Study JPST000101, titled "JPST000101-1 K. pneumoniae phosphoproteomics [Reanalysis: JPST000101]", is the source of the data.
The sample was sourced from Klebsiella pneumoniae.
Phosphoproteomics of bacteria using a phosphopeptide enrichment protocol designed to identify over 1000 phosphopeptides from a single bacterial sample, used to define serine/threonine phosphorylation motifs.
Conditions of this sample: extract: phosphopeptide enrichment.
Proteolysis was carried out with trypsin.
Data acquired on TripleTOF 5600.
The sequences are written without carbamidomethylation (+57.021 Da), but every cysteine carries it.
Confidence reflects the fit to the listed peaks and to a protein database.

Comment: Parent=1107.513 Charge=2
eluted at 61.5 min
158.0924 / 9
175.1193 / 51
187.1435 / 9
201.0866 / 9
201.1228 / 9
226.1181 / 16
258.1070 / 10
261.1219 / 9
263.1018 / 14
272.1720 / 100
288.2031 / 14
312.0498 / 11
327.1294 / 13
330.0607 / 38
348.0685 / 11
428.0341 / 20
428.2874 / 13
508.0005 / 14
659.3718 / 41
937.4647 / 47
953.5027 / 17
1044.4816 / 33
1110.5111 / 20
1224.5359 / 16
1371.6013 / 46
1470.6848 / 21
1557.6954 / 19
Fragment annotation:
ion	m/z
y1-17	158.0924
y1	175.1193
int EA	201.0866
b2	201.1228
int GEA	258.1070
int FD	263.1018
y2	288.2031
y5	659.3718
y7	937.4647
y10	1224.5359
y11	1371.6013
y12	1470.6848
y13	1557.6954
Peptide call: LSGEAAQSVFDGDYDEIELR
Match probability: 0.90
Modified residues: none
Chemical formula: C95H144N24O37
Theoretical neutral mass: 2213.0124 Da
Bonds covered: 9 of 19
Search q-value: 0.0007